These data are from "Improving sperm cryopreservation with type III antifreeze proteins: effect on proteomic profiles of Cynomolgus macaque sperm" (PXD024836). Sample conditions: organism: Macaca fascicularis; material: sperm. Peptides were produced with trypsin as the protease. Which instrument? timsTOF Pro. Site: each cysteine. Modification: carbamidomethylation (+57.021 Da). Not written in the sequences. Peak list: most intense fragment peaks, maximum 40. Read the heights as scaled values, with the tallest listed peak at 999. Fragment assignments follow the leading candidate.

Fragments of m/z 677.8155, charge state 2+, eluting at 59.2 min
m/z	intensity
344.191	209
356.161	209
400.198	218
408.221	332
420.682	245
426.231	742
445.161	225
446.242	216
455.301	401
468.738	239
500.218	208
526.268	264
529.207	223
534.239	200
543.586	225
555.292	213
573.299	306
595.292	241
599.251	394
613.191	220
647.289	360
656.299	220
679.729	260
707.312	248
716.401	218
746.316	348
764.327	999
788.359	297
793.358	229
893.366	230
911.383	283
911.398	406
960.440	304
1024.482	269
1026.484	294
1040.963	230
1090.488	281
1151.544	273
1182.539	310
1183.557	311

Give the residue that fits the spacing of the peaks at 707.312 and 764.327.
A residue mass of 57.021, that of glycine (G), matches the observed gap of 57.015.

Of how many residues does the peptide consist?
It contains 13 residues.

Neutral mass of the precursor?
First m/z − 1.00728, then × 2: 1353.616 Da.

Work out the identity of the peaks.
{"y7": 764.33, "b5-18": 426.23, "y8": 911.40, "y7-18": 746.32, "y11": 1182.54, "b6-18": 573.30, "y9": 1024.48, "y6": 707.31, "b12(2+)": 595.29}

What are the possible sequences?
TAGTLFGEGFHAF, 99%

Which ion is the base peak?
Peak m/z 764.327 -> y7: the last 7 residues (GEGFHAF), charge 1+.

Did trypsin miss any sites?
It has none.

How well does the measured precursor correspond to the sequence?
By calculation the m/z is 677.8250, which means an error of -13.9 ppm.

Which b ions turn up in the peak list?
b12.